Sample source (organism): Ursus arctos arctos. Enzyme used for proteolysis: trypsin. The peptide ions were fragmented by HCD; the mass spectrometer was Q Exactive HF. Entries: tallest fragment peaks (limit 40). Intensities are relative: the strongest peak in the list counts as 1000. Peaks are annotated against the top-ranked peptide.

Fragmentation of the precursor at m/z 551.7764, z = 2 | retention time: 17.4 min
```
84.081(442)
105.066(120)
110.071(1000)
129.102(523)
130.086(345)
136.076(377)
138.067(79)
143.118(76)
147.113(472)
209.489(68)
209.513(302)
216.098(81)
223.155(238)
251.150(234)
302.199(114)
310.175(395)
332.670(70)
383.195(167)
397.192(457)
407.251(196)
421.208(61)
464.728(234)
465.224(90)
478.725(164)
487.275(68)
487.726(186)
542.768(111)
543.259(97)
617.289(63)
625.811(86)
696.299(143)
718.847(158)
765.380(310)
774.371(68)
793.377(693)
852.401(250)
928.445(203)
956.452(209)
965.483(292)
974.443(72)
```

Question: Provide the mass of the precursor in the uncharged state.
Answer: 1101.538 Da, found by subtracting 1.00728 from the m/z and multiplying the difference by 2.

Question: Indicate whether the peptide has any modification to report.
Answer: Yes, it has carbamidomethylation on C5.

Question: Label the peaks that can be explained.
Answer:
147.113: y1
310.175: y2
696.299: y5
852.401: y6
965.483: y7
251.150: b2
407.251: b3
332.670: b5^2+
793.377: b6
397.192: b6^2+
478.725: b7^2+
129.102: y1-18
130.086: y1-17
421.208: y3-18
487.275: b4-17
223.155: a2
765.380: a6
542.768: precursor-18^2+
543.259: precursor-17^2+
84.081: imm. K-17
110.071: imm. H
136.076: imm. Y

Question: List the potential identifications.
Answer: HLRPC(+57.02)EYK
ID confidence: 99%